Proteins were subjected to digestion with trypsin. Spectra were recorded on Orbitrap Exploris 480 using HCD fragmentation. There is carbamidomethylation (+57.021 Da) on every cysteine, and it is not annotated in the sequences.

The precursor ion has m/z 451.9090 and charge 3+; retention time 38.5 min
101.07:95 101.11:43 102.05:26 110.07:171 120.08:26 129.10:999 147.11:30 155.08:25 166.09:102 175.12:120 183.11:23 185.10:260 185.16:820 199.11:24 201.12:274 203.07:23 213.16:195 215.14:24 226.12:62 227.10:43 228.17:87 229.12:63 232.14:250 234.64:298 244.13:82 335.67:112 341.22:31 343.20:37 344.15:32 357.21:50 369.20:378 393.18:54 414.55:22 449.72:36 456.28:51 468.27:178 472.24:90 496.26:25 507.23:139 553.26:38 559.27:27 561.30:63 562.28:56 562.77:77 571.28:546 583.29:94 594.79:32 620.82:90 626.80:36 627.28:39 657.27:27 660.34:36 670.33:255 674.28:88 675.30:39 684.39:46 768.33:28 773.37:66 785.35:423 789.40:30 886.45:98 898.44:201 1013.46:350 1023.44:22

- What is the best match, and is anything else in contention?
  IVKDIDSDVHGR, probability 99%

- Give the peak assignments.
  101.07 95 unknown
101.11 43 Imm-K
102.05 26 unknown
110.07 171 Imm-H
120.08 26 unknown
129.10 999 unknown
147.11 30 unknown
155.08 25 unknown
166.09 102 unknown
175.12 120 y_1
183.11 23 unknown
185.10 260 y_3 2+
185.16 820 a_2
199.11 24 unknown
201.12 274 int(DI-CO)
203.07 23 int(DS)
213.16 195 b_2
215.14 24 unknown
226.12 62 unknown
227.10 43 unknown
228.17 87 int(VK)
229.12 63 int(DI)
232.14 250 y_2
234.64 298 y_4 2+
244.13 82 int(KD)
335.67 112 y_6 2+
341.22 31 unknown
343.20 37 int(VKD)
344.15 32 int(DID)
357.21 50 int(KDI)
369.20 378 y_3
393.18 54 y_7 2+
414.55 22 unknown
449.72 36 y_8 2+
456.28 51 b_4
468.27 178 y_4
472.24 90 int(KDID)
496.26 25 unknown
507.23 139 y_9 2+
553.26 38 unknown
559.27 27 unknown
561.30 63 unknown
562.28 56 unknown
562.77 77 y_10-NH3 2+
571.28 546 y_10 2+
583.29 94 y_5
594.79 32 unknown
620.82 90 y_11 2+
626.80 36 unknown
627.28 39 unknown
657.27 27 unknown
660.34 36 unknown
670.33 255 y_6
674.28 88 unknown
675.30 39 unknown
684.39 46 b_6
768.33 28 y_7-NH3
773.37 66 unknown
785.35 423 y_7
789.40 30 unknown
886.45 98 b_8
898.44 201 y_8
1013.46 350 y_9
1023.44 22 unknown

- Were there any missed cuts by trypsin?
  Missed cleavage count: 1; located after K3.

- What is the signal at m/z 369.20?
  m/z 369.20 is y_3: the last 3 residues (HGR), charge 1+.